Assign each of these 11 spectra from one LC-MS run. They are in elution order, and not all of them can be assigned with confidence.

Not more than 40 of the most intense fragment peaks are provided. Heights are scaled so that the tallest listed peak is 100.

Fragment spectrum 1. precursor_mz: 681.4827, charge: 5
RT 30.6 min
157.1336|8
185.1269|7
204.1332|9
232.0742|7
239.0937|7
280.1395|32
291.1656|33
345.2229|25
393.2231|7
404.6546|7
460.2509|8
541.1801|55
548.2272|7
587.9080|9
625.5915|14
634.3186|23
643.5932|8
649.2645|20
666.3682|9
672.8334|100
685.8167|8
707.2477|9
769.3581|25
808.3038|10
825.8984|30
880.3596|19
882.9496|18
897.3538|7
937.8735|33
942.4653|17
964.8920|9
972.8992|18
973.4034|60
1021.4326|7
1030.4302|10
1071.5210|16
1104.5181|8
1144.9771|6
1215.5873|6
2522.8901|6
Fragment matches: 157.13 internal-AI-CO; 185.13 internal-AI; 232.07 internal-C[Carbamidomethyl]A; 345.22 y3; 404.65 b7-H2O²⁺; 460.25 y4; 541.18 b4; 625.59 y16³⁺; 649.26 y17³⁺; 685.82 y11²⁺; 707.25 b6-H2O; 808.30 b7-H2O; 880.36 y15²⁺; 897.35 b8; 937.87 y16²⁺; 964.89 y17-NH3²⁺; 973.40 y17²⁺; 1021.43 y18-NH3²⁺; 1104.52 y9
Top hit: HC[Carbamidomethyl]DQPSTATNC[Carbamidomethyl]AIAN[Deamidated]GGC[Carbamidomethyl]DHEC[Carbamidomethyl]QNNKDGLR as its M+2 isotope - fair, 75%; else HC[Carbamidomethyl]DQPSTATN[Deamidated]C[Carbamidomethyl]AIANGGC[Carbamidomethyl]DHEC[Carbamidomethyl]QNNKDGLR as its M+2 isotope - speculative, 10%; else HC[Carbamidomethyl]DQPSTATNC[Carbamidomethyl]AIANGGC[Carbamidomethyl]DHEC[Carbamidomethyl]QNNKDGLR as its M+3 isotope - speculative, 5%
A deamidated peptide is hard to tell from a heavier isotope of the unmodified one.

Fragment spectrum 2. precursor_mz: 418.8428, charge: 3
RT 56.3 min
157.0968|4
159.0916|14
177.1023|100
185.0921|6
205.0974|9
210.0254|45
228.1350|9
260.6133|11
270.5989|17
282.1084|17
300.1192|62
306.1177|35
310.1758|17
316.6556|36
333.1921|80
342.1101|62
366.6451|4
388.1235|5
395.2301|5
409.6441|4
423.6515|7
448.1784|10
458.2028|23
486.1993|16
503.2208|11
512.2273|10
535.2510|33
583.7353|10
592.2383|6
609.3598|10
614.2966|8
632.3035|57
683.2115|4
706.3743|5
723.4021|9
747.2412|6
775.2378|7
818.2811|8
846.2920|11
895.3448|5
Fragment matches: 310.18 y2; 503.22 y9-H2O²⁺; 512.23 y9²⁺; 583.74 y10-NH3²⁺; 592.24 y10²⁺; 683.21 b7
Top hit: AC[Carbamidomethyl]GAGLDYVYK plus a calcium ion in place of two protons (+37.947 Da), site not determined - tentative, 40%

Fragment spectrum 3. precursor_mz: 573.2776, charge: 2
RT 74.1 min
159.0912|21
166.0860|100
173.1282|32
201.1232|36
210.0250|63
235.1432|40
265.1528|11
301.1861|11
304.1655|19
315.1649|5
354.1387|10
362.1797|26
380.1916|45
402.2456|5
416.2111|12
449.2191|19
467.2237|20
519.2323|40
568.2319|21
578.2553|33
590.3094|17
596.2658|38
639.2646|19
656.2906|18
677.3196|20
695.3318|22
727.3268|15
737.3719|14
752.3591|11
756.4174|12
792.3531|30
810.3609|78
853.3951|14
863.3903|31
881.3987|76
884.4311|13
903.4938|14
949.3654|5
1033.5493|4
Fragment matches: 166.09 y1; 265.15 y2; 354.14 internal-HSE; 362.18 b3-H2O; 380.19 b3; 467.22 b4; 578.26 b5-H2O; 596.27 b5; 677.32 b6-H2O; 695.33 b6; 792.35 b7-H2O; 810.36 b7; 863.39 b8-H2O; 881.40 b8
Top hit: ELHSEVDAVF - firm, 99%

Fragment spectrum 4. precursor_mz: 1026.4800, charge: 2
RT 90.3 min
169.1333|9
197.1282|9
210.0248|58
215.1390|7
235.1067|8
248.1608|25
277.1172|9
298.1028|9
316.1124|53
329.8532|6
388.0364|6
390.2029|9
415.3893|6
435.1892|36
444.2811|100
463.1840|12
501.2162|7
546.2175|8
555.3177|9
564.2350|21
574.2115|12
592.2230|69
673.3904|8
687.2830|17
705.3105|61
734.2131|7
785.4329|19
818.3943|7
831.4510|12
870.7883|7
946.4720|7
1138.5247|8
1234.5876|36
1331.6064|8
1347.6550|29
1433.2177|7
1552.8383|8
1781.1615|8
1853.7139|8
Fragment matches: 169.13 internal-PV-CO; 197.13 internal-PV; 248.16 y2; 277.12 internal-FE; 298.10 b3-H2O; 316.11 b3; 390.20 internal-FEL; 435.19 a4; 444.28 y4; 463.18 b4; 555.32 y5-NH3; 574.21 b5-H2O; 592.22 b5; 673.39 y6; 705.31 b6; 818.39 b7; 831.45 y8; 946.47 y9; 1234.59 y11; 1347.66 y12
Top hit: [Delta:H(2)C(2)]-SSDFELLC[Carbamidomethyl]QDGTTQPVTK - good, 90%

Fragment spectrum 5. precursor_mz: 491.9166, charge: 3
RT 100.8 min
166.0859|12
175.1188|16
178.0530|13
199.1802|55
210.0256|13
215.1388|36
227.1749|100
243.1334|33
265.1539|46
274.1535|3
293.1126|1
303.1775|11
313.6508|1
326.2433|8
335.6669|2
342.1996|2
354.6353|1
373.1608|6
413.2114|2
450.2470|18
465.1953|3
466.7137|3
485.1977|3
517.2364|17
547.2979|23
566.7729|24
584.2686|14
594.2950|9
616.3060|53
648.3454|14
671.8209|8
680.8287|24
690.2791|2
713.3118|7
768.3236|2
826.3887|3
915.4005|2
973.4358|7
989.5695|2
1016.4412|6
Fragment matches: 175.12 y1; 215.14 a2; 243.13 b2; 274.15 y5²⁺; 303.18 y3; 342.20 b3; 450.25 y4; 466.71 y8²⁺; 485.20 internal-VTFD[Cation:Na]; 517.24 y9²⁺; 547.30 y5; 566.77 y10²⁺; 616.31 y11²⁺; 648.35 y6; 671.82 y12-H2O²⁺; 680.83 y12²⁺; 768.32 y7-NH3; 826.39 b7; 915.40 y8-NH3; 1016.44 y9-NH3
Top hit: LEVVTFDTPFAGR with a sodium ion in place of a proton (+21.982 Da) (unlocalised) - good, 90%

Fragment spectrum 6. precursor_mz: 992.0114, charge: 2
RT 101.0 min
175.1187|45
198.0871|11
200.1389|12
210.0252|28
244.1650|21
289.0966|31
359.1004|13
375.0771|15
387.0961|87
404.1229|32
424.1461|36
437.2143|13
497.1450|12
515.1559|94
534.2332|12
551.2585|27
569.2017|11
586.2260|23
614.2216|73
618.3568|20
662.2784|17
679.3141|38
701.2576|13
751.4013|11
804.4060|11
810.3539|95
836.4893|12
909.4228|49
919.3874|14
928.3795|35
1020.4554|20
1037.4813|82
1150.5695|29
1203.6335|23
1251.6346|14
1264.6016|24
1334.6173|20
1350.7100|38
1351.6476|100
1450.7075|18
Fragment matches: 175.12 y1; 618.36 y6; 1203.63 y12; 1350.71 y13
Top hit: APYTTVFGTQLADATATVR - fair, 80%

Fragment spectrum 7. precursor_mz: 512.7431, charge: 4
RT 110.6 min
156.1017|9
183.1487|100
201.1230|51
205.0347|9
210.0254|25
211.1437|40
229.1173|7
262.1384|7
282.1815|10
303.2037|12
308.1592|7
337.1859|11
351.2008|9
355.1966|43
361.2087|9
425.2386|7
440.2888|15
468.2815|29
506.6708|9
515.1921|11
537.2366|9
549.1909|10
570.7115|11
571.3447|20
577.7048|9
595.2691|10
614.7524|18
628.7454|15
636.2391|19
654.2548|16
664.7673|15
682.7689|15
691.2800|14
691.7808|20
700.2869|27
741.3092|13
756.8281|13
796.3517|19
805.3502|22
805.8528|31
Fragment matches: 201.12 a2; 229.12 b2; 282.18 internal-PIA; 303.20 y3; 308.16 b3-H2O; 515.19 y10²⁺; 570.71 y11-H2O²⁺; 664.77 y13²⁺; 691.28 y14-H2O²⁺; 691.78 y14-NH3²⁺; 700.29 y14²⁺; 756.83 y15²⁺; 796.35 y16-H2O²⁺; 805.35 y16²⁺; 805.85 y16²⁺ isotope
Top hit: EVPLPIAGIEAGMC[Carbamidomethyl]GPDGVK and a calcium ion in place of two protons (+37.947 Da), position not fixed by the fragments - tentative, 40%

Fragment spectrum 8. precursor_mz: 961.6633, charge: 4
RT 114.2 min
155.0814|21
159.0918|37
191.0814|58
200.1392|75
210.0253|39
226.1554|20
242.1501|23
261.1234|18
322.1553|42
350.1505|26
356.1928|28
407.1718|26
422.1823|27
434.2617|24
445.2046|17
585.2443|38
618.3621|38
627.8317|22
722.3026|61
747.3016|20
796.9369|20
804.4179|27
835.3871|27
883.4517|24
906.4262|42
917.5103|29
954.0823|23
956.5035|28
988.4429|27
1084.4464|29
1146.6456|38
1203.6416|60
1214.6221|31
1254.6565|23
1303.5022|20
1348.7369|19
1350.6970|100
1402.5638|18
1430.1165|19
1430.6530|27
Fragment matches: 159.09 Imm-W; 322.16 a2; 350.15 b2; 407.17 b3; 422.18 y3; 445.20 y7-NH3²⁺; 585.24 y4; 722.30 y5; 835.39 y6; 906.43 y7
Top hit: YWGAASYLQTGNDDHW[Dioxidation]VIDTGYDNYAIHYSC[Carbamidomethyl]R - speculative, 25%

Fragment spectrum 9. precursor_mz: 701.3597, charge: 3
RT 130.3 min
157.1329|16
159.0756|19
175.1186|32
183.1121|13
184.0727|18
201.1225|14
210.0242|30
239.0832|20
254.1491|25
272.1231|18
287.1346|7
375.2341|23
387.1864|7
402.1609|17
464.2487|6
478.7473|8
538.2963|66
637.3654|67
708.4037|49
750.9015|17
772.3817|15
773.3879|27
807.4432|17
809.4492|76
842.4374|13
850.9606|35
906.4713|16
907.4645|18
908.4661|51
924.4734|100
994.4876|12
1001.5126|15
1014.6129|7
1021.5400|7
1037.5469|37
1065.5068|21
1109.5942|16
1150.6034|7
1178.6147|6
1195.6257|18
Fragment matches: no assignments
Top hit: no peptide assigned

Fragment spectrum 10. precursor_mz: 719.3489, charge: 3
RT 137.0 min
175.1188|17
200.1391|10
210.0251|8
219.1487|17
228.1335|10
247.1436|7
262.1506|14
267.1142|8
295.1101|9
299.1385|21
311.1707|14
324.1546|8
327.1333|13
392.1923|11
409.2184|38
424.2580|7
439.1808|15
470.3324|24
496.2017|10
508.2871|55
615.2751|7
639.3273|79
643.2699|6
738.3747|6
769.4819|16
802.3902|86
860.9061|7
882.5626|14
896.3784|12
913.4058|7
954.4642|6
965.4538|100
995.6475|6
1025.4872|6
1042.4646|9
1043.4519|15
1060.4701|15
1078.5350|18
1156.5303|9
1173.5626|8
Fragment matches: 175.12 y1; 219.15 a2; 247.14 b2; 262.15 y2; 267.11 internal-YM-CO; 295.11 internal-YM; 299.14 internal-YY-CO; 327.13 internal-YY; 392.19 y3-NH3; 409.22 y3; 508.29 y4; 639.33 y5; 802.39 y6; 965.45 y7; 1078.54 y8
Top hit: VFNGP[Oxidation]PEDGFIYYMVFSR as its M+2 isotope - tentative, 45%; else VFNGPP[Oxidation]EDGFIYYMVFSR as its M+2 isotope - tentative, 45%
The fragments leave the site open.

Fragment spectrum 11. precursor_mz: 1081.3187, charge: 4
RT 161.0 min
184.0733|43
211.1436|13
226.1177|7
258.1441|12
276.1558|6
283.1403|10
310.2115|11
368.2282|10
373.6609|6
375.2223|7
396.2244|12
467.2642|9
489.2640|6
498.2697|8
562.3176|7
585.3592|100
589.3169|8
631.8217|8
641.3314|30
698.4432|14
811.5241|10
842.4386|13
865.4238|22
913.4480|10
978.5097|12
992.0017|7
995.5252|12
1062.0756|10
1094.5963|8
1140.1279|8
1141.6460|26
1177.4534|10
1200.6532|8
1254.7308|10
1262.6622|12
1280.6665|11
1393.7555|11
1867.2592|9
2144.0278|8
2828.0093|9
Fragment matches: 211.14 internal-LP; 226.12 internal-PQ; 258.14 y2-H2O; 276.16 y2; 283.14 internal-PQG; 310.21 internal-PLV; 375.22 y3; 396.22 internal-PQGI; 467.26 internal-PQGIA; 489.26 b8-H2O²⁺; 498.27 b8²⁺; 562.32 y10-H2O²⁺; 585.36 y5; 589.32 b5-NH3; 631.82 b11-H2O²⁺; 698.44 y6; 811.52 y7; 865.42 b7-NH3; 978.51 b8-NH3; 995.53 b8; 1094.60 b9; 1141.65 y10; 1254.73 y11; 1262.66 b11-H2O; 1280.67 b11; 1393.76 b12
Top hit: QLVQHFEIVADIYEPQGIAFLDAYGTFISNELLPLVEK as its M+2 isotope - good, 85%

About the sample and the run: The specimen is from Salmo salar. The sample: material: blood plasma. Peptides were produced with trypsin as the protease. Instrument: Q Exactive.